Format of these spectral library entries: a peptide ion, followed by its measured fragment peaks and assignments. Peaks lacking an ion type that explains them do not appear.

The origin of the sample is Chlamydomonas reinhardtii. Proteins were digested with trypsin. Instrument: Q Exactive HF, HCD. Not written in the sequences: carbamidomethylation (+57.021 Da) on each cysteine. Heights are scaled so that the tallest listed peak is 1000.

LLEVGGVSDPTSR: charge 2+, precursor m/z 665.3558
175.119 : 293 = y1, 199.180 : 817 = a2
227.175 : 759 = b2, 356.219 : 376 = b3
460.251 : 1000 = y4, 575.273 : 62 = y5
662.307 : 194 = y6, 761.375 : 74 = y7
818.399 : 210 = y8, 875.421 : 668 = y9
974.487 : 169 = y10, 1103.521 : 225 = y11
Assignment confidence: confident

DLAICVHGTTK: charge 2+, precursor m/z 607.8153
110.072 : 656 = imm. H, 129.103 : 470 = y1-H2O
130.087 : 224 = y1-NH3, 147.113 : 429 = y1
201.124 : 1000 = a2, 229.118 : 707 = b2
300.155 : 401 = b3, 543.288 : 210 = y5
642.357 : 92 = y6, 802.393 : 344 = y7
915.475 : 128 = y8, 986.505 : 98 = y9
Assignment confidence: confident